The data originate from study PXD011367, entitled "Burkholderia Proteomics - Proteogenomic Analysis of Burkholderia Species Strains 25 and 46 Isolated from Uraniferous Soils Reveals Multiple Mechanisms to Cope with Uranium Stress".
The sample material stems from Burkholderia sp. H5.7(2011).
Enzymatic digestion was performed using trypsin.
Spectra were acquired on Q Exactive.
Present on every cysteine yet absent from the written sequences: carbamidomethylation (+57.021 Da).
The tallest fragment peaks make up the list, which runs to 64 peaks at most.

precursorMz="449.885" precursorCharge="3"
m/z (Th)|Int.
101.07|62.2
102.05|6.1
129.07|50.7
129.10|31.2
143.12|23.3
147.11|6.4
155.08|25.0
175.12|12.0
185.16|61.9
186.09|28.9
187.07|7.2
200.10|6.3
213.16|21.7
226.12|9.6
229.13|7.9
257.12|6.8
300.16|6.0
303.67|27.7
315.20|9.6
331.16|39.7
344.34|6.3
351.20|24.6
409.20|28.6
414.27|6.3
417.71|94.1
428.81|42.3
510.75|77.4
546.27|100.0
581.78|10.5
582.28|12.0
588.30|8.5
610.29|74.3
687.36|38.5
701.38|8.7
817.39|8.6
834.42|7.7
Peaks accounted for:
- y1 +R, 175.12
- y7, 834.42
- y7^2, 417.71
- y9^2 +GE, 510.75
- y10^2 +A, 546.27
- y11^2 +A, 581.78
- y12^2 +G, 610.29
- b2 +GA, 129.07
- b3 +G, 186.09
- b4 +A, 257.12
- y7-NH3, 817.39
- y7-NH3^2, 409.20
- a2, 101.07
- a4, 229.13
- int. PG, 155.08
- int. GE, 187.07
- int. AGA, 200.10
- imm(E), 102.05
- y11^2+i, 582.28
Proposed peptide: GAGAAGEPGERYGR (90%)
Mods: none; Molecular formula: C55H86N20O20; Monoisotopic mass: 1346.6327 Da; Share of listed intensity explained: 63%; Backbone bonds with an ion: 6 of 13; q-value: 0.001; Order taken from the database: G1-A2, G6-E7, P8-G13